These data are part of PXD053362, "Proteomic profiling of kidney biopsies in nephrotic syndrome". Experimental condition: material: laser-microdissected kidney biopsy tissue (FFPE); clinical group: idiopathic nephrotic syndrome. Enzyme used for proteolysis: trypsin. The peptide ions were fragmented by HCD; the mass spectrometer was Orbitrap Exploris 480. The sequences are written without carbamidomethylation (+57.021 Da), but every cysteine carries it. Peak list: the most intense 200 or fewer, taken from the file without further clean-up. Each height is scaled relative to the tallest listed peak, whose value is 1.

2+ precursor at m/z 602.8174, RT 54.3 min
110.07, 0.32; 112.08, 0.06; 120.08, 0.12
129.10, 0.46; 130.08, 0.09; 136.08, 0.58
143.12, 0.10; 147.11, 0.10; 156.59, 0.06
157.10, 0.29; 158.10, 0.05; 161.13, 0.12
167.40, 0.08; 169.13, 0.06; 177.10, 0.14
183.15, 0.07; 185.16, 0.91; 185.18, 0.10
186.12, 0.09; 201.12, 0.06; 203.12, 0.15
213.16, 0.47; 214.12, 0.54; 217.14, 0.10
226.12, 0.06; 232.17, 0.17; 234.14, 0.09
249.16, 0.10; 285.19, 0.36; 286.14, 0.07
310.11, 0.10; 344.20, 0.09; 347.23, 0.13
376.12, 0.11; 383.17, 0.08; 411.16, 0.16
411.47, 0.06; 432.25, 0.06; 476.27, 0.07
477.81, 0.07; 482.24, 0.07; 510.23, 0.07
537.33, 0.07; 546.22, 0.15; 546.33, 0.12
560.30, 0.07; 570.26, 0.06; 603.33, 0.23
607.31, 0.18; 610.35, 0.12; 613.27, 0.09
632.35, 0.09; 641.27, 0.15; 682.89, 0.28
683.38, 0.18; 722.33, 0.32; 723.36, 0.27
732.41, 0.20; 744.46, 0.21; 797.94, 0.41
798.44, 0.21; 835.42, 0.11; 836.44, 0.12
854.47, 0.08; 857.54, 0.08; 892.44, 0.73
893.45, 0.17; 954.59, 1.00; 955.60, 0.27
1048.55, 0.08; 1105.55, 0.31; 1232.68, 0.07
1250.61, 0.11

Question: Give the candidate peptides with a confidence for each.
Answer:
  VGGVGIDMEISK (prob. 0.99)

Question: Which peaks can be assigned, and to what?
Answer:
- a2, 129.10
- y1-17, 130.08
- y1, 147.11
- b2, 157.10
- b2 isotope, 158.10
- a3, 186.12
- b3, 214.12
- y2, 234.14
- internal-GID, 286.14
- y3, 347.23
- internal-DME, 376.12
- y4, 476.27
- y5, 607.31
- y6, 722.33
- y7, 835.42
- y8, 892.44
- y8 isotope, 893.45
- y11, 1105.55